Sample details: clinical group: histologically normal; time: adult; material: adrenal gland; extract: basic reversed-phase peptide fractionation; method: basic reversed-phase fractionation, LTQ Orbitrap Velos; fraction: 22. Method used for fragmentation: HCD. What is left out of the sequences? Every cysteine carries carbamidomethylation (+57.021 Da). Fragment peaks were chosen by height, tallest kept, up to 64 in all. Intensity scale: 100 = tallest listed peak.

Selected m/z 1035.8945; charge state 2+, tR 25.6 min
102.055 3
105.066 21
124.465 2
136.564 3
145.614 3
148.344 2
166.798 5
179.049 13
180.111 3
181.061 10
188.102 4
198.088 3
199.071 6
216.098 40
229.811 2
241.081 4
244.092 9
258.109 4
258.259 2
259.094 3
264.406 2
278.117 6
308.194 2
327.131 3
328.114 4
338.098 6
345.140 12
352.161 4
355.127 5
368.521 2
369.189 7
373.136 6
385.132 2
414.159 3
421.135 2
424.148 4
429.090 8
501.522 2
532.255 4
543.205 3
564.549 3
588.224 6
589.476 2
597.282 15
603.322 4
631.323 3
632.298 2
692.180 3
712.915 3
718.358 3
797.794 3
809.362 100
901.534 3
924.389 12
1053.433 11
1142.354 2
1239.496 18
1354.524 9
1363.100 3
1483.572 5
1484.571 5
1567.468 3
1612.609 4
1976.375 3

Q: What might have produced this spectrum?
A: SQENEEDGEEDPDRYVC (0.99)

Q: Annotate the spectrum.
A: 102.055 is imm(E), 179.049 is y(1), 188.102 is a(2), 198.088 is b(2)-H2O, 199.071 is b(2)-NH3, 216.098 is b(2), 241.081 is EE-H2O internal, 244.092 is EN internal, 258.109 is QE internal, 259.094 is EE internal, 278.117 is y(2), 327.131 is b(3)-H2O, 328.114 is b(3)-NH3, 345.140 is b(3), 355.127 is ENE-H2O internal, 369.189 is PDR internal, 373.136 is ENE internal, 532.255 is PDRY internal, 588.224 is b(5), 597.282 is y(4), 631.323 is PDRYV internal, 809.362 is y(6), 924.389 is y(7), 1053.433 is y(8), 1239.496 is y(10), 1354.524 is y(11), 1483.572 is y(12), 1484.571 is y(12) 13C, 1612.609 is y(13)

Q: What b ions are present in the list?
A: b2, b3 and b5.